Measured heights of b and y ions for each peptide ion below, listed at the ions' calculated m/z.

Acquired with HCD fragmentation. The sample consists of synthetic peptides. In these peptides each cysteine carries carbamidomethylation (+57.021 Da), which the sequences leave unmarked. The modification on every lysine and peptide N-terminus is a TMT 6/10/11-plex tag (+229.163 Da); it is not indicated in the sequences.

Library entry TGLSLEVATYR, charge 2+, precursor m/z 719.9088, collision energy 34
mass=175.119, height=54 "y1+"
mass=331.218, height=31 "b1+"
mass=338.182, height=13 "y2+"
mass=388.239, height=18 "b2+"
mass=439.230, height=7 "y3+"
mass=501.323, height=25 "b3+"
mass=510.267, height=8 "y4+"
mass=588.355, height=27 "b4+"
mass=609.336, height=49 "y5+"
mass=701.440, height=25 "b5+"
mass=738.378, height=10 "y6+"
mass=830.482, height=100 "b6+"
mass=851.462, height=15 "y7+"
mass=929.551, height=41 "b7+"
mass=938.494, height=36 "y8+"
mass=1000.588, height=45 "b8+"
mass=1051.578, height=11 "y9+"
mass=1101.635, height=23 "b9+"
mass=1108.600, height=52 "y10+"

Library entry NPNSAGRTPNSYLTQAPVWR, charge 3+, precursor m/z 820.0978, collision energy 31
mass=344.213, height=50 "b1+"
mass=951.487, height=25 "b16++"
mass=1049.548, height=25 "b18++"
mass=1058.040, height=100 "y19++"

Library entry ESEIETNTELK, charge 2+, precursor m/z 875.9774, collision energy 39
mass=359.213, height=53 "b1+"
mass=376.276, height=71 "y1+"
mass=446.245, height=33 "b2+"
mass=489.360, height=48 "y2+"
mass=575.287, height=100 "b3+"
mass=618.402, height=15 "y3+"
mass=688.371, height=34 "b4+"
mass=719.450, height=14 "y4+"
mass=817.414, height=38 "b5+"
mass=833.493, height=10 "y5+"
mass=918.462, height=12 "b6+"
mass=934.541, height=13 "y6+"
mass=1032.505, height=10 "b7+"
mass=1063.583, height=8 "y7+"
mass=1133.552, height=6 "b8+"
mass=1176.667, height=4 "y8+"
mass=1262.595, height=7 "b9+"
mass=1375.679, height=2 "b10+"
mass=1392.742, height=4 "y10+"

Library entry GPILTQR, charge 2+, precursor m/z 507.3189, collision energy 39
mass=175.119, height=100 "y1+"
mass=287.192, height=37 "b1+"
mass=303.178, height=9 "y2+"
mass=364.227, height=2 "y6++"
mass=384.244, height=5 "b2+"
mass=404.225, height=9 "y3+"
mass=497.328, height=92 "b3+"
mass=517.309, height=14 "y4+"
mass=610.413, height=80 "b4+"
mass=630.393, height=3 "y5+"
mass=711.460, height=36 "b5+"
mass=727.446, height=26 "y6+"
mass=839.519, height=19 "b6+"

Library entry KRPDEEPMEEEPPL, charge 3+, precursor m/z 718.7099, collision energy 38
mass=229.155, height=100 "y2+"
mass=326.207, height=99 "y3+"
mass=372.268, height=2 "b2++"
mass=478.308, height=37 "b4++"
mass=542.829, height=10 "b5++"
mass=587.428, height=2 "b1+"
mass=607.351, height=26 "b6++"
mass=655.877, height=8 "b7++"
mass=721.397, height=23 "b8++"
mass=743.529, height=2 "b2+"
mass=785.919, height=42 "b9++"
mass=850.440, height=48 "b10++"
mass=914.961, height=29 "b11++"
mass=955.609, height=3 "b4+"
mass=963.488, height=1 "b12++"
mass=1084.651, height=1 "b5+"
mass=1213.694, height=3 "b6+"

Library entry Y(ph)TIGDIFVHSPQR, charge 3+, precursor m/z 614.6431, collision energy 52
mass=175.119, height=100 "y1+"
mass=400.230, height=34 "y3+"
mass=473.200, height=49 "b1+"
mass=487.262, height=29 "y4+"
mass=574.248, height=43 "b2+"
mass=624.321, height=21 "y5+"
mass=687.332, height=11 "b3+"
mass=723.390, height=11 "y6+"
mass=744.353, height=17 "b4+"
mass=859.380, height=96 "b5+"
mass=972.464, height=8 "b6+"

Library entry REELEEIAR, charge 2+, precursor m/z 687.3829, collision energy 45
mass=175.119, height=100 "y1+"
mass=246.156, height=13 "y2+"
mass=359.240, height=26 "y3+"
mass=379.224, height=4 "b4++"
mass=386.271, height=13 "b1+"
mass=443.745, height=29 "b5++"
mass=488.283, height=16 "y4+"
mass=508.267, height=35 "b6++"
mass=515.314, height=5 "b2+"
mass=564.809, height=5 "b7++"
mass=617.325, height=6 "y5+"
mass=644.357, height=14 "b3+"
mass=730.409, height=14 "y6+"
mass=757.441, height=6 "b4+"
mass=859.452, height=13 "y7+"
mass=886.483, height=25 "b5+"
mass=988.495, height=24 "y8+"
mass=1015.526, height=31 "b6+"
mass=1128.610, height=5 "b7+"

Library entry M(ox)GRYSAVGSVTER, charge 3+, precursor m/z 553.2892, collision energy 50
mass=175.119, height=100 "y1+"
mass=304.162, height=9 "y2+"
mass=377.206, height=3 "b1+"
mass=405.209, height=13 "y3+"
mass=434.227, height=2 "b2+"
mass=504.278, height=9 "y4+"
mass=534.279, height=2 "b8++"
mass=591.310, height=11 "y5+"
mass=612.820, height=1 "y11++"
mass=641.331, height=9 "y12++"
mass=648.331, height=48 "y6+"
mass=747.400, height=20 "y7+"
mass=818.437, height=19 "y8+"
mass=905.469, height=24 "y9+"
mass=1068.532, height=13 "y10+"

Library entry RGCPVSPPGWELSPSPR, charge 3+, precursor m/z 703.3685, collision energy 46
mass=175.119, height=47 "y1+"
mass=193.639, height=16 "b1++"
mass=222.150, height=17 "b2++"
mass=228.632, height=3 "y4++"
mass=272.172, height=48 "y2+"
mass=302.165, height=50 "b3++"
mass=328.690, height=2 "y6++"
mass=350.692, height=100 "b4++"
mass=359.204, height=14 "y3+"
mass=386.271, height=22 "b1+"
mass=400.226, height=36 "b5++"
mass=443.293, height=38 "b2+"
mass=443.742, height=26 "b6++"
mass=456.257, height=67 "y4+"
mass=492.268, height=12 "b7++"
mass=540.795, height=2 "b8++"
mass=543.289, height=59 "y5+"
mass=563.288, height=2 "y10++"
mass=569.305, height=14 "b9++"
mass=603.323, height=24 "b3+"
mass=611.814, height=2 "y11++"
mass=655.330, height=5 "y12++"
mass=656.373, height=69 "y6+"
mass=662.345, height=5 "b10++"
mass=700.376, height=26 "b4+"
mass=726.866, height=2 "b11++"
mass=785.415, height=40 "y7+"
mass=799.445, height=17 "b5+"
mass=886.477, height=17 "b6+"
mass=971.495, height=16 "y8+"
mass=1028.516, height=45 "y9+"
mass=1080.582, height=3 "b8+"
mass=1125.569, height=53 "y10+"
mass=1137.604, height=7 "b9+"
mass=1222.621, height=9 "y11+"
mass=1309.654, height=3 "y12+"

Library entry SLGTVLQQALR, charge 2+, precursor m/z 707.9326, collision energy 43
mass=175.119, height=86 "y1+"
mass=288.203, height=11 "y2+"
mass=317.202, height=69 "b1+"
mass=359.240, height=8 "y3+"
mass=430.286, height=20 "b2+"
mass=487.299, height=31 "y4+"
mass=588.355, height=71 "b4+"
mass=615.357, height=12 "y5+"
mass=687.424, height=100 "b5+"
mass=728.441, height=14 "y6+"
mass=800.508, height=46 "b6+"
mass=827.510, height=11 "y7+"
mass=928.567, height=34 "b7+"
mass=985.579, height=30 "y9+"
mass=1056.625, height=10 "b8+"
mass=1098.663, height=20 "y10+"
mass=1127.662, height=5 "b9+"

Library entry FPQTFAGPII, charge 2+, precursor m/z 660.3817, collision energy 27
mass=132.102, height=1 "y1+"
mass=245.186, height=3 "y2+"
mass=342.239, height=28 "y3+"
mass=377.239, height=9 "b1+"
mass=399.260, height=19 "y4+"
mass=470.297, height=7 "y5+"
mass=602.350, height=4 "b3+"
mass=703.398, height=10 "b4+"
mass=850.466, height=29 "b5+"
mass=921.503, height=57 "b6+"
mass=943.525, height=1 "y9+"
mass=978.525, height=100 "b7+"
mass=1188.661, height=6 "b9+"

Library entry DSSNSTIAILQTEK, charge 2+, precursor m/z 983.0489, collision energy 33
mass=345.197, height=62 "b1+"
mass=376.276, height=100 "y1+"
mass=432.229, height=27 "b2+"
mass=505.318, height=37 "y2+"
mass=519.261, height=19 "b3+"
mass=606.366, height=62 "y3+"
mass=633.304, height=33 "b4+"
mass=720.336, height=32 "b5+"
mass=734.425, height=49 "y4+"
mass=821.384, height=55 "b6+"
mass=847.509, height=74 "y5+"
mass=934.468, height=62 "b7+"
mass=960.593, height=36 "y6+"
mass=1005.505, height=97 "b8+"
mass=1031.630, height=54 "y7+"
mass=1118.589, height=51 "b9+"
mass=1144.714, height=15 "y8+"
mass=1231.673, height=23 "b10+"
mass=1245.762, height=8 "y9+"
mass=1332.794, height=7 "y10+"
mass=1359.732, height=9 "b11+"
mass=1460.779, height=3 "b12+"
mass=1533.869, height=3 "y12+"
mass=1589.822, height=4 "b13+"
mass=1620.901, height=6 "y13+"

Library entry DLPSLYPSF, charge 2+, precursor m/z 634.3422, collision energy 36
mass=166.086, height=8 "y1+"
mass=253.118, height=22 "y2+"
mass=345.197, height=26 "b1+"
mass=350.171, height=48 "y3+"
mass=458.281, height=49 "b2+"
mass=513.234, height=3 "y4+"
mass=555.334, height=7 "b3+"
mass=642.366, height=66 "b4+"
mass=755.450, height=100 "b5+"
mass=918.513, height=39 "b6+"

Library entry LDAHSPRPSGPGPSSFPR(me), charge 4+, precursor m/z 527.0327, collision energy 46
mass=189.135, height=17 "y1+"
mass=217.132, height=1 "y3++"
mass=286.187, height=19 "y2+"
mass=333.692, height=6 "b4++"
mass=343.254, height=13 "b1+"
mass=352.690, height=3 "y6++"
mass=377.208, height=6 "b5++"
mass=425.735, height=1 "b6++"
mass=433.256, height=6 "y3+"
mass=458.281, height=100 "b2+"
mass=503.785, height=3 "b7++"
mass=520.288, height=20 "y4+"
mass=529.318, height=43 "b3+"
mass=595.828, height=3 "b9++"
mass=607.320, height=32 "y5+"
mass=624.338, height=12 "b10++"
mass=666.377, height=9 "b4+"
mass=672.865, height=2 "b11++"
mass=676.857, height=5 "y13++"
mass=701.375, height=5 "b12++"
mass=704.373, height=10 "y6+"
mass=720.373, height=5 "y14++"
mass=753.409, height=6 "b5+"
mass=761.394, height=12 "y7+"
mass=850.462, height=1 "b6+"
mass=858.447, height=2 "y8+"
mass=915.468, height=2 "y9+"
mass=1002.500, height=2 "y10+"
mass=1099.553, height=6 "y11+"